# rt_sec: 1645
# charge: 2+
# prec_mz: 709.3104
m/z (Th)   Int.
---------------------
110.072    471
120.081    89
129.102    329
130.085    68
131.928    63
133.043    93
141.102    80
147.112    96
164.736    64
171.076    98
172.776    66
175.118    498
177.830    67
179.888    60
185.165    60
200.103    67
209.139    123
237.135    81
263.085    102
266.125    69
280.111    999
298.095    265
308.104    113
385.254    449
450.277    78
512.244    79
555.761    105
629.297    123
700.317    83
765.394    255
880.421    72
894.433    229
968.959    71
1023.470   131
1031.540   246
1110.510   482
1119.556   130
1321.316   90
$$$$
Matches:
1. C[Carbamidomethyl]FSEENHEPLR [0.99]
PTMs: carbamidomethylation on C1
Molecular formula: C59H88N18O21S
Intensity explained: 62%
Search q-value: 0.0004
Source protein: Vacuolar protein sorting-associated protein 35 (VPS35, Q96QK1)
Position in protein: 640-650
Taxon: Homo sapiens
Neutral mass: 1416.606 Da
Explained peaks: 110.072 [Imm-H], 120.081 [Imm-F], 133.043 [a1], 175.118 [y1], 280.111 [a2], 308.104 [b2], 385.254 [y3], 512.244 [y8^2+], 555.761 [y9^2+], 629.297 [y10^2+], 765.394 [y6], 894.433 [y7], 1023.470 [y8], 1110.510 [y9]

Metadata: The sample derives from Homo sapiens. Conditions of this sample: material: tumor tissue; clinical group: papillary craniopharyngioma. Proteins were cut into peptides with trypsin. Tandem mass spectra were obtained on Q Exactive Plus by means of HCD fragmentation.